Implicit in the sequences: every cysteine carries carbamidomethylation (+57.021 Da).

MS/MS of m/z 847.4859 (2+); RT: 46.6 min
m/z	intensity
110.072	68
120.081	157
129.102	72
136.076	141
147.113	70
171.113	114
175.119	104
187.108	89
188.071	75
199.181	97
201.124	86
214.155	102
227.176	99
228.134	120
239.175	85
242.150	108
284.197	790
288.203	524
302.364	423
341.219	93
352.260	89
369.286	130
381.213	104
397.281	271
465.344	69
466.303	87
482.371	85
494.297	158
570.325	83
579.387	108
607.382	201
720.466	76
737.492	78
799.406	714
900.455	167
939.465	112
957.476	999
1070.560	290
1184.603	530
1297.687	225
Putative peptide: GLLLLNLGTPNNADIR
Reliability: high, 99%
Elemental formula: C74H128N22O23
Precursor error: +2.9 ppm
Intensity explained: 72%
Cleavages seen: 10 of 15
Protein: Ferrochelatase (hemH, Q5ZYE7)
Peak annotations:
110.072	68	none
120.081	157	none
129.102	72	none
136.076	141	none
147.113	70	none
171.113	114	b2+
175.119	104	y1+
187.108	89	none
188.071	75	none
199.181	97	int LL-CO
201.124	86	none
214.155	102	none
227.176	99	int LL
228.134	120	int LN
239.175	85	none
242.150	108	none
284.197	790	b3+
288.203	524	y2+
302.364	423	none
341.219	93	int LLN
352.260	89	none
369.286	130	a4+
381.213	104	none
397.281	271	b4+
465.344	69	none
466.303	87	none
482.371	85	none
494.297	158	none
570.325	83	none
579.387	108	none
607.382	201	b6-NH3+
720.466	76	b7-NH3+
737.492	78	b7+
799.406	714	y7+
900.455	167	y8+
939.465	112	y9-H2O+
957.476	999	y9+
1070.560	290	y10+
1184.603	530	y11+
1297.687	225	y12+

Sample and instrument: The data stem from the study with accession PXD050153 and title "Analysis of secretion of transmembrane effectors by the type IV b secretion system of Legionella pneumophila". The biological material was derived from Legionella pneumophila. The protein sample was treated with trypsin for digestion. The spectra come from Q Exactive, and fragmentation was by HCD.